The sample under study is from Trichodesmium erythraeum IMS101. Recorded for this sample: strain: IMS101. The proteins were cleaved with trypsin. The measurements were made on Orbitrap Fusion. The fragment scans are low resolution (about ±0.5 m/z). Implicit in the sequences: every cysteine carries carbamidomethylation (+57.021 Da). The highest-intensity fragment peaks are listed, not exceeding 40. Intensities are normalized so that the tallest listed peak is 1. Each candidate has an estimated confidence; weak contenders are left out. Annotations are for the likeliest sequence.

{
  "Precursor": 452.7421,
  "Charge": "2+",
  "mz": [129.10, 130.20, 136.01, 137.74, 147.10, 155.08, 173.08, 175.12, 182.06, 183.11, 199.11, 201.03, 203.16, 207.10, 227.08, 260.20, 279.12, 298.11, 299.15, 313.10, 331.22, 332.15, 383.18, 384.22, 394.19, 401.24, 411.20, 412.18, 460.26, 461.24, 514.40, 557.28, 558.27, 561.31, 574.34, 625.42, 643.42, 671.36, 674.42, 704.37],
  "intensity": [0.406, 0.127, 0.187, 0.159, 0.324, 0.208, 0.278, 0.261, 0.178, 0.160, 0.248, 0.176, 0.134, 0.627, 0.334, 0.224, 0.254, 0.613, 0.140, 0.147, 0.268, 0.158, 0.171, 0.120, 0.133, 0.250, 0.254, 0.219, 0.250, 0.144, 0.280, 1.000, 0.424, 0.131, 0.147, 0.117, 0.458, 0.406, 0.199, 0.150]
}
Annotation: {"147.10": "y1 +K", "260.20": "y2 +L", "331.22": "y3 +A", "460.26": "y4 +E", "557.28": "y5 +P", "279.12": "y5(2+)", "704.37": "y6 +F", "201.03": "b2 +EA", "574.34": "b5 +FPE", "129.10": "y1-H2O", "173.08": "a2", "558.27": "y5 13C"}
Top hit: EAFPEALK
Confidence in the match: 99%
Modifications: none | Theoretical neutral mass: 903.4702 Da | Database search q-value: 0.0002 | Source protein: Arginine--tRNA ligase (argS, Q10XL4) | Order not fixed by the main ion series: E1-A2